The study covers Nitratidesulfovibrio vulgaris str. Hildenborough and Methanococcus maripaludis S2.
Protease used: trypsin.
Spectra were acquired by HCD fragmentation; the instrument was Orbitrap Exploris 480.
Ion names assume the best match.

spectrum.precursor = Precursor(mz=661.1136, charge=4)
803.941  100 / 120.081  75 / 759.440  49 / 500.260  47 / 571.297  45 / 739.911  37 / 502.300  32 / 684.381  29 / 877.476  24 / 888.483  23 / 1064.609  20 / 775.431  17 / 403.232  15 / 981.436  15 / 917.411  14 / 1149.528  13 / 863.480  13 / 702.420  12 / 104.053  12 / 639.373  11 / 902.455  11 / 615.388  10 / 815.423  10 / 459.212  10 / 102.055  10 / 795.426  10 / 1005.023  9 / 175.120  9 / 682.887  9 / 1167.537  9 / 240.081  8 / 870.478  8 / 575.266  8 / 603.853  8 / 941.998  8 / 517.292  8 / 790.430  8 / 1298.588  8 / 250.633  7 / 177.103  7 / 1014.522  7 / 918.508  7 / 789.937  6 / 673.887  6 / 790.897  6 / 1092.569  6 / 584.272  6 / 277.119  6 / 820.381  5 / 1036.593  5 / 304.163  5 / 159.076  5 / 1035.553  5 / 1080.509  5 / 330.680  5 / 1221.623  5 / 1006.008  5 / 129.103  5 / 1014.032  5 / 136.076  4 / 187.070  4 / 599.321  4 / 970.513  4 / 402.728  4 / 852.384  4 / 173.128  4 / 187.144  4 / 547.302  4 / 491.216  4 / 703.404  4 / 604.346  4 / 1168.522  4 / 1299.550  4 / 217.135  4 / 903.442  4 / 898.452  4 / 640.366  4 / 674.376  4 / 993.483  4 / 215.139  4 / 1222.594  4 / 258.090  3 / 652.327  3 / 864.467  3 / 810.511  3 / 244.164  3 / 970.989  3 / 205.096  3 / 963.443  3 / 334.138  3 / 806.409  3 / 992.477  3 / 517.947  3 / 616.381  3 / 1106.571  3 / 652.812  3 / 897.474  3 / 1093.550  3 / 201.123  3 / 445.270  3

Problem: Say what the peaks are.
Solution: 175.120 = y1 +R; 304.163 = y2 +E; 403.232 = y3 +V; 502.300 = y4 +V; 615.388 = y5 +I; 702.420 = y6 +S; 759.440 = y7 +G; 888.483 = y8 +E; 1035.553 = y9 +F; 1092.569 = y10 +G; 599.321 = b5; 603.853 = b10^2; 639.373 = b11^2 +A; 682.887 = b12^2 +S; 739.911 = b13^2 +N; 775.431 = b14^2 +A; 517.292 = b14^3; 803.941 = b15^2 +G; 877.476 = b16^2 +F; 941.998 = b17^2 +E; 970.513 = b18^2 +G; 1014.032 = b19^2 +S; 870.478 = y8-H2O; 673.887 = b12-H2O^2; 674.376 = b12-NH3^2; 795.426 = b15-NH3^2; 1005.023 = b19-H2O^2; 159.076 = internal AS; 173.128 = internal SI-CO; 177.103 = internal GF-CO; 187.070 = internal EG; 201.123 = internal SI; 205.096 = internal GF; 277.119 = internal FE; 102.055 = immonium E; 120.081 = immonium F

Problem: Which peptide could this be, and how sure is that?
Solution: RAIEEPLRQIASNAGFEGSIVVER (99%)

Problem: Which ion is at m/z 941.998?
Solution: m/z 941.998 is assigned as b17^2, that is, the first 17 residues (RAIEEPLRQIASNAGFE), charge 2+.

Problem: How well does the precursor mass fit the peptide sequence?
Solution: The calculated m/z is 661.1069, so the error is +10.2 ppm.

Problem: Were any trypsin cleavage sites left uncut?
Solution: The chain stayed uncut after R1 and R8, which makes 2.

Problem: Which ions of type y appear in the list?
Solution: y1, y2, y3, y4, y5, y6, y7, y8, y9 and y10.